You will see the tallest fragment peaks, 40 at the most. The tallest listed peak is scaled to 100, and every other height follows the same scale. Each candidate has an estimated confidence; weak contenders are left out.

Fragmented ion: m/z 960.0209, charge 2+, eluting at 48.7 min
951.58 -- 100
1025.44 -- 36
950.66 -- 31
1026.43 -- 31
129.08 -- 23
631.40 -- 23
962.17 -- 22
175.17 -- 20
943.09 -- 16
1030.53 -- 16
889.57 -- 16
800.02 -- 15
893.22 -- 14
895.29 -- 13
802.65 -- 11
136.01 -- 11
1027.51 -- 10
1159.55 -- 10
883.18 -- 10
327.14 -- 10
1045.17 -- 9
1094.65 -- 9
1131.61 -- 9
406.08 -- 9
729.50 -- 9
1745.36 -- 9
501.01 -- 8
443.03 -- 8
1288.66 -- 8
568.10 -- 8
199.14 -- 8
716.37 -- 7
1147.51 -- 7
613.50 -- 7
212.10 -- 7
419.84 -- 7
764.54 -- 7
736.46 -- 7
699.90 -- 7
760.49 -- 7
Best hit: YNQLLRIEEELGSKAR, 0.90
Formula: C83H139N25O27
Monoisotopic mass: 1918.0272 Da
Explained intensity: 28%
Bond coverage: 6 of 15
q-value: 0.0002
Annotated peaks: y1 = 175.17, y6 = 631.40, y8 = 889.57, y10 = 1131.61, b3 = 406.08, b8 = 1030.53, b9 = 1159.55, b10 = 1288.66, y6-H2O = 613.50, y9-H2O 2+ = 501.01, b13-H2O 2+ = 764.54, prec-H2O 2+ = 950.66

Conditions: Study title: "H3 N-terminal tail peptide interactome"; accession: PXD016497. The sample is from Xenopus laevis. Experimental condition: material: egg extract; extract: biotinylated H3.3 N-terminal tail peptide pull-down, streptavidin beads. Protease used: trypsin. Spectra were acquired by HCD fragmentation; the instrument was Orbitrap Fusion. Low-resolution MS/MS; allow 0.5 m/z on fragment masses.